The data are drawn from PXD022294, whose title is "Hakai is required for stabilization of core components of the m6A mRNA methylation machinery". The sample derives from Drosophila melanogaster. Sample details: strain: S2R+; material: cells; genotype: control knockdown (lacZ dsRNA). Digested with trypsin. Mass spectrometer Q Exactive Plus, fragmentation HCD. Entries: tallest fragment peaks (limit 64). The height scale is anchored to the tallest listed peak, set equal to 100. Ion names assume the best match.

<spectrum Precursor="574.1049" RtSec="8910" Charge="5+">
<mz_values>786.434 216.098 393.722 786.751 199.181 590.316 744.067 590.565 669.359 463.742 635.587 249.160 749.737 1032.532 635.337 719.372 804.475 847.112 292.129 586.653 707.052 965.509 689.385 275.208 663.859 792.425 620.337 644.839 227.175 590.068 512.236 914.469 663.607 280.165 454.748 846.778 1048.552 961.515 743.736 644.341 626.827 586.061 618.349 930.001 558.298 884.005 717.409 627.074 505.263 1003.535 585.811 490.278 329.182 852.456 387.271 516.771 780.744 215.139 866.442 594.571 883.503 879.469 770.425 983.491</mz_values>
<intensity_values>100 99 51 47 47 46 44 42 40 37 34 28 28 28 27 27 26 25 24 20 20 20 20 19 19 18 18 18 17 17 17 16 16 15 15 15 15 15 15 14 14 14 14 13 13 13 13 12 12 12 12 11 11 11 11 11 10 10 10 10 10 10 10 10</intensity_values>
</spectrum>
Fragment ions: 387.271 = y3 +LVR, 914.469 = y8, 879.469 = y15²⁺, 586.653 = y15³⁺, 930.001 = y16²⁺ +T, 620.337 = y16³⁺, 1003.535 = y17²⁺ +F, 669.359 = y17³⁺, 707.052 = y18³⁺ +L, 749.737 = y19³⁺ +Q, 792.425 = y20³⁺ +Q, 846.778 = y21³⁺ +Y, 216.098 = b2 +SQ, 329.182 = b3 +I, 847.112 = y21³⁺ 13C
Proposed peptides:
* SQIYQQLFTHAEHKLKDTSSHLVR (90%)
Modified residues: none; Precursor mass error: -0.2 ppm; Bonds covered: 10 of 23; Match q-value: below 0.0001; From protein: E3 SUMO-protein ligase RanBP2 (Nup358, A0A0B4K7J2); Position in protein: 440-463; Residues the ladder does not order: S1-Q2, H10-K16, D17-H21, L22-R24
Likely also present: LLVRPVM(ox)QQGVSKVDVYFPAIDDKK (5+), giving 227.175 = b2, 275.208 = y2, 505.263 = y4, 618.349 = y5, 689.385 = y6, 786.434 = y7